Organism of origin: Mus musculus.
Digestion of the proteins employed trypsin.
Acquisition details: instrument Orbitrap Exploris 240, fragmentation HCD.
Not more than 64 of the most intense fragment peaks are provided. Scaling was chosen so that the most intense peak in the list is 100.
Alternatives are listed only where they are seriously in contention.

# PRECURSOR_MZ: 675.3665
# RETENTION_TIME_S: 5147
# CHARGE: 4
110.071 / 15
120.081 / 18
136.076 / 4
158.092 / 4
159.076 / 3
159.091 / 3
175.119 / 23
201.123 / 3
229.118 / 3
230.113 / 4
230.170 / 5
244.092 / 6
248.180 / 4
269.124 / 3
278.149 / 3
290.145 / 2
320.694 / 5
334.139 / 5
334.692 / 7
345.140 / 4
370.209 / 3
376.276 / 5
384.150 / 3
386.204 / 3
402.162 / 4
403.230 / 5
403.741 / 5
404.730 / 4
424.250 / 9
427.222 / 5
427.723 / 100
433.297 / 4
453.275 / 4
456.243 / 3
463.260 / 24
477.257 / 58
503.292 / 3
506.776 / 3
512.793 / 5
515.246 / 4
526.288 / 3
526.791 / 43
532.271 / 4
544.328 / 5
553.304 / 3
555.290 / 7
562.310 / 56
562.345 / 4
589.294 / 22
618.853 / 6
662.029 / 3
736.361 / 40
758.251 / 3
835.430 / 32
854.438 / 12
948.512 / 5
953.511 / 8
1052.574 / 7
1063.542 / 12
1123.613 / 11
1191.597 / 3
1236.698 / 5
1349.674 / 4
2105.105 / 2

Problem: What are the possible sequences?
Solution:
1. [TMT6plex]-GHMLADVVAIIGTQDIVFGEIDR [0.99]

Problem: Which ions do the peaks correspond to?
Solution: 175.119 -> y1; 290.145 -> y2; 403.230 -> y3; 532.271 -> y4; 589.294 -> y5; 736.361 -> y6; 835.430 -> y7; 948.512 -> y8; 1063.542 -> y9; 1191.597 -> y10; 1349.674 -> y12; 424.250 -> b2; 555.290 -> b3; 278.149 -> b3²⁺; 334.692 -> b4²⁺; 370.209 -> b5²⁺; 854.438 -> b6; 427.723 -> b6²⁺; 953.511 -> b7; 477.257 -> b7²⁺; 1052.574 -> b8; 526.791 -> b8²⁺; 1123.613 -> b9; 562.310 -> b9²⁺; 1236.698 -> b10; 618.853 -> b10²⁺; 158.092 -> y1-NH3; 386.204 -> y3-NH3; 515.246 -> y4-NH3; 553.304 -> b9-H2O²⁺; 159.076 -> int GT; 201.123 -> int DI-CO; 229.118 -> int DI; 230.113 -> int TQ; 244.092 -> int QD; 334.139 -> int FGE; 345.140 -> int TQD; 402.162 -> int GTQD; 456.243 -> int QDIV; 110.071 -> imm(H); 120.081 -> imm(F); 230.170 -> cleaved tag